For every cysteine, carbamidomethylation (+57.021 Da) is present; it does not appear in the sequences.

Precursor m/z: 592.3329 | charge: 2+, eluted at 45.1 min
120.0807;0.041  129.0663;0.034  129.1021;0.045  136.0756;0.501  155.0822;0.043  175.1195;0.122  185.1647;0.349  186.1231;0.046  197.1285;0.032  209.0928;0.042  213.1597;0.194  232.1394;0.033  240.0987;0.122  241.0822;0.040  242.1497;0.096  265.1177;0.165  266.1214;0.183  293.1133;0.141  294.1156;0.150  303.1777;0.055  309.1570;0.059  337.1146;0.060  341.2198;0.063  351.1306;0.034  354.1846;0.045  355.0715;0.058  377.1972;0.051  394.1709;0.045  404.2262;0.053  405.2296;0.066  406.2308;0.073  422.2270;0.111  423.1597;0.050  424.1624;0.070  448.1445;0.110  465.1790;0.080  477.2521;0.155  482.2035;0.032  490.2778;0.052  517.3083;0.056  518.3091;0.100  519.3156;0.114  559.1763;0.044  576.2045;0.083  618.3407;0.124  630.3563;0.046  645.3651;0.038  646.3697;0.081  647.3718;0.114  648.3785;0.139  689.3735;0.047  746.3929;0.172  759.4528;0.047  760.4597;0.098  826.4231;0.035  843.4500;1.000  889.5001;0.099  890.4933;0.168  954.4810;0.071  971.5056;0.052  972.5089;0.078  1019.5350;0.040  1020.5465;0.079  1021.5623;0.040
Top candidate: VLQPGAGAIMAR - 99%
Molecular formula: C51H90N16O14S
Theoretical neutral mass: 1182.6543 Da
Mass error: -2.6 ppm
Matched intensity: 38%
Source protein: 3-ketoacyl-CoA thiolase, peroxisomal (ACAA1, P09110)
Neutral mass: 1182.651 Da
Cleavage: one end was not made by the enzyme
Residues whose order the peaks leave open: V1-L2, G7-A8, M10-A11
Fragment ions: 175.1195 = y1, 377.1972 = y3, 490.2778 = y4, 618.3407 = y6, 689.3735 = y7, 746.3929 = y8, 843.4500 = y9, 422.2270 = y9^2, 971.5056 = y10, 213.1597 = b2, 341.2198 = b3, 826.4231 = y9-NH3, 954.4810 = y10-NH3, 185.1647 = a2, 242.1497 = GAI internal

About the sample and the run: The sample originates from Homo sapiens. Recorded for this sample: material: laser-microdissected kidney biopsy tissue (FFPE); clinical group: idiopathic nephrotic syndrome. Proteins were proteolysed with trypsin. How were the spectra acquired? On Orbitrap Exploris 480, using HCD.